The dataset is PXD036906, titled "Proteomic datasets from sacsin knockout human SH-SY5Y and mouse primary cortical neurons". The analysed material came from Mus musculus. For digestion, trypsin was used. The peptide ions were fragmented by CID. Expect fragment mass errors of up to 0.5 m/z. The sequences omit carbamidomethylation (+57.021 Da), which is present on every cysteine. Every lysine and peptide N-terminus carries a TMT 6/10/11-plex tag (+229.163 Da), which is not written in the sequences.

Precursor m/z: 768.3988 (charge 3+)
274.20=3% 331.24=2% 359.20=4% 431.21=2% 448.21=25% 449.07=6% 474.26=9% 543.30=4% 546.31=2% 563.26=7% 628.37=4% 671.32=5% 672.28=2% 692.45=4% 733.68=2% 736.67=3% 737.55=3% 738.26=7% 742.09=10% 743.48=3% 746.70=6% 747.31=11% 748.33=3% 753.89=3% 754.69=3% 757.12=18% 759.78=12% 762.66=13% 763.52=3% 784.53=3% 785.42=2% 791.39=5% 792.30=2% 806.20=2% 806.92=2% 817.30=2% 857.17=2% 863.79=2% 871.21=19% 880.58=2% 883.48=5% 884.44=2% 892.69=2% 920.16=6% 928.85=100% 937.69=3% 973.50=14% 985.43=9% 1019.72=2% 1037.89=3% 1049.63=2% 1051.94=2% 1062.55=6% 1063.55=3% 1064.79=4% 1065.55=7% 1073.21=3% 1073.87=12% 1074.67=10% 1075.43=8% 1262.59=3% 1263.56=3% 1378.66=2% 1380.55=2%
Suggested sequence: EAIQLVNTREEVEDLCR
Probability correct: 99%
Other contenders: none found
Modified residues: only the fixed ones
Formula: C93[13C]4H164N27[15N]O34S
Precursor error: -1.9 ppm
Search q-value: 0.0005
Measured neutral mass: 2302.175 Da
Fragment matches: 331.24: a_1, 359.20: b_1, 448.21: y_3, 449.07: y_3 isotope, 474.26: y_11(3+), 543.30: b_3, 563.26: y_4, 671.32: b_4, 672.28: b_4 isotope, 757.12: b_11(2+), 762.66: precursor-H2O(3+), 784.53: b_5, 785.42: b_5 isotope, 791.39: y_6, 792.30: y_6 isotope, 871.21: b_13(2+), 883.48: b_6, 884.44: b_6 isotope, 928.85: b_14(2+), 937.69: y_15(2+), 985.43: b_15(2+)